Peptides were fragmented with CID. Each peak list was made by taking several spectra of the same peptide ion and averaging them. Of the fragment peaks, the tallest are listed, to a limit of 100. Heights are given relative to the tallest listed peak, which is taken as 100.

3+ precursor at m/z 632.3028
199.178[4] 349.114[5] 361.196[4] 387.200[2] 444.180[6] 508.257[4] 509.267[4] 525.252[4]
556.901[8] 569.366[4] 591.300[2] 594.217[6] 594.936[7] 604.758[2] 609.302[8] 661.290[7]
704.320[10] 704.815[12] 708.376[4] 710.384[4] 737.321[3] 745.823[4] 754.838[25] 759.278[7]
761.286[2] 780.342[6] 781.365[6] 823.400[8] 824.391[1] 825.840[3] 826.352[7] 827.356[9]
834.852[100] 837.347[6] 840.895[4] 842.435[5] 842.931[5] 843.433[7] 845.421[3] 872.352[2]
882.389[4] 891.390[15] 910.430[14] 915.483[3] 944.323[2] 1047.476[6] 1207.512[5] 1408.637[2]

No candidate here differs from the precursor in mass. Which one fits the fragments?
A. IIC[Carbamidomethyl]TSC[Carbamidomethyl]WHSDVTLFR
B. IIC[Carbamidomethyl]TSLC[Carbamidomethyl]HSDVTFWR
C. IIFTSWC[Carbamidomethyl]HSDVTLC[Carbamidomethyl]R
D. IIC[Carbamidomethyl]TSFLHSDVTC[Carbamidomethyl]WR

(B)
Ion matches (b and y): 5 for A, 13 for B, 2 for C and 6 for D.

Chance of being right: 0.99
Assignments: 361.196 y2 | 508.257 y3 | 609.302 y4 | 708.376 y5 | 823.400 y6 | 910.430 y7 | 1047.476 y8 | 1207.512 y9 | 704.320 y11^2 | 754.838 y12^2 | 834.852 y13^2 | 556.901 y13^3 | 891.390 y14^2 | 387.200 b3 | 591.300 y4-H2O | 745.823 y12-H2O^2 | 825.840 y13-H2O^2 | 826.352 y13-NH3^2 | 882.389 y14-H2O^2 | 199.178 a2 | 349.114 int C[Carbamidomethyl]TS | 704.815 y11^2+i | 824.391 y6+i